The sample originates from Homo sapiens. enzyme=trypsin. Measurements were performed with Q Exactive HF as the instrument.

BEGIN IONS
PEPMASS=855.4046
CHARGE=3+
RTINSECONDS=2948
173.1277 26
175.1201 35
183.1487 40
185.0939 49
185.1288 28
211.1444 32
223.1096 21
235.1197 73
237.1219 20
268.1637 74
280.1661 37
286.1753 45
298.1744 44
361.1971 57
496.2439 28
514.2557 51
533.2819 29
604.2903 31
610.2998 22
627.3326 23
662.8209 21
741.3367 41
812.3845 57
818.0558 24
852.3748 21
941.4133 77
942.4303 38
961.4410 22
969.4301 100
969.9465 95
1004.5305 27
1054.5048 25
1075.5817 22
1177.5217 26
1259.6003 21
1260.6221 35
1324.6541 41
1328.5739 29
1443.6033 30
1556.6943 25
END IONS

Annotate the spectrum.
175.1201 (y1); 361.1971 (y2); 604.2903 (y4); 741.3367 (y5); 812.3845 (y6); 941.4133 (y7); 1054.5048 (y8); 1328.5739 (y10); 1443.6033 (y11); 1556.6943 (y12); 852.3748 (y13^2); 969.4301 (y15^2); 1177.5217 (y19^2); 211.1444 (b2); 298.1744 (b3); 627.3326 (b6); 280.1661 (b3-18); 183.1487 (a2); 235.1197 (int PH); 610.2998 (int PHFID)

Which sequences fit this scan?
  IPSITDPHFIDNC[+57.0215]IEAHNEWR: confident, 99%

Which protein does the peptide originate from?
GLIPR1-like protein 1 (GLIPR1L1, Q6UWM5), residues 25 to 45.

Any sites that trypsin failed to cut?
Zero.